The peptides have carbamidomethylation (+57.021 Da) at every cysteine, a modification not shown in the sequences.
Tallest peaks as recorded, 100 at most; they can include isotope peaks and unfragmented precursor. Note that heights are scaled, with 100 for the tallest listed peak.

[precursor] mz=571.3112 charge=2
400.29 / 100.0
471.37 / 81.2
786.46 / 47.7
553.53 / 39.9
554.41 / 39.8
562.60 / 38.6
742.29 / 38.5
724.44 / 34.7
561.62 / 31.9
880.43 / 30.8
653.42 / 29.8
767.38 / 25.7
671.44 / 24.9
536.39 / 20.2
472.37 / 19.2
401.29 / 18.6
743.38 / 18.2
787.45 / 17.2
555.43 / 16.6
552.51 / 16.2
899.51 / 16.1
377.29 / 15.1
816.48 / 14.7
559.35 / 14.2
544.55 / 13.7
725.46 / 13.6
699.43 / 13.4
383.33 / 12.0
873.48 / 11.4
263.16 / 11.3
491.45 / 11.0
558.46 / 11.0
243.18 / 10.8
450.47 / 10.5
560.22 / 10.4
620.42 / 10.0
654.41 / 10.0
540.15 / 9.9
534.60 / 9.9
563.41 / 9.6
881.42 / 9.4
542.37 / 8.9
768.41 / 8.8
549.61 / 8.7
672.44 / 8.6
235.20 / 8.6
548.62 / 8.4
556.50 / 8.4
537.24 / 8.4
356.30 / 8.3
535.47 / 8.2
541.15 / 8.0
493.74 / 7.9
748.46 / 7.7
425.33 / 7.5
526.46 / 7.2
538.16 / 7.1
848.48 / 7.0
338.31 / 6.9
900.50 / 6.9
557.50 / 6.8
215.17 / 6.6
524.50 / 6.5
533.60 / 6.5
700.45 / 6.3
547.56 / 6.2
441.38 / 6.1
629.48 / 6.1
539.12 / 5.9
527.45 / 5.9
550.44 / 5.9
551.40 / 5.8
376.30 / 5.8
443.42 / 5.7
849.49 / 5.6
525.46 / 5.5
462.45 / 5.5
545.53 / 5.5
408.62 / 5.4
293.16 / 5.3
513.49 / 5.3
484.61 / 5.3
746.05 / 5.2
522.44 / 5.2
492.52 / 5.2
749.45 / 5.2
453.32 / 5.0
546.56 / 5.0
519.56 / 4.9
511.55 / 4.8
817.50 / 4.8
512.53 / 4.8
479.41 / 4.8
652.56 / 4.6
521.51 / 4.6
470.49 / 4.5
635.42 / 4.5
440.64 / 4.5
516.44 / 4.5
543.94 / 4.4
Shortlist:
* ELISEVAPQR	99%
Modified residues: none | Precursor error: -5.3 ppm | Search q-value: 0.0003 | Precursor neutral mass: 1140.608 Da | Order not fixed by the main ion series: E1-L2, E5-V6, P8-R10
Fragment matches: 400.29 is y3, 471.37 is y4, 699.43 is y6, 786.46 is y7, 899.51 is y8, 450.47 is y8²⁺, 243.18 is b2, 356.30 is b3, 443.42 is b4, 671.44 is b6, 453.32 is y4-H2O, 338.31 is b3-H2O, 425.33 is b4-H2O, 653.42 is b6-H2O, 724.44 is b7-H2O, 215.17 is a2, 562.60 is parent-H2O²⁺, 401.29 is y3 M+1, 472.37 is y4 M+1, 654.41 is b6-H2O M+1, 672.44 is b6 M+1, 700.45 is y6 M+1, 725.46 is b7-H2O M+1, 787.45 is y7 M+1, 900.50 is y8 M+1

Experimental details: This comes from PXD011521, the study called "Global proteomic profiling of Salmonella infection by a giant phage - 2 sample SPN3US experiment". Proteins were subjected to digestion with trypsin. Acquisition was done on LTQ Orbitrap Velos. Fragment masses are of low resolution, good to about 0.5 m/z.